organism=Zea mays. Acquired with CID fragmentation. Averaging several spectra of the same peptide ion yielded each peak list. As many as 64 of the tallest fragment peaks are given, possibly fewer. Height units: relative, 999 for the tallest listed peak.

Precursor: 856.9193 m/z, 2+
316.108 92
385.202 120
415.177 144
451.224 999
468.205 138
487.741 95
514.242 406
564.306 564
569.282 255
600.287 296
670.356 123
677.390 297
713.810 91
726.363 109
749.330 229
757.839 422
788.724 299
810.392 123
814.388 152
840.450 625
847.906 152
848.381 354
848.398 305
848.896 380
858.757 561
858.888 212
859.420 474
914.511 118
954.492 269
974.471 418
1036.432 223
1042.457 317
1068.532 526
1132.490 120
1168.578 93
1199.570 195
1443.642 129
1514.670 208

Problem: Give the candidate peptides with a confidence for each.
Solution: VVADEMNNYLLFER (prob. 99%)

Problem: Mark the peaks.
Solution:
- 451.22: y3
- 564.31: y4
- 677.39: y5
- 840.45: y6
- 954.49: y7
- 1068.53: y8
- 1199.57: y9
- 600.29: y9^2
- 1443.64: y11
- 1514.67: y12
- 757.84: y12^2
- 385.20: b4
- 514.24: b5
- 1036.43: b9
- 713.81: y11-NH3^2
- 749.33: y12-NH3^2
- 1132.49: b10-NH3
- 847.91: p-H2O^2
- 848.40: p-NH3^2
- 316.11: int(ADE)
- 415.18: int(VADE)
- 848.90: p-NH3^2 isotope

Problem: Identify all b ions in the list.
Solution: b4, b5 and b9.

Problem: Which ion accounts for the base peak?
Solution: m/z 451.224 represents y3, namely the last 3 residues (FER), charge 1+.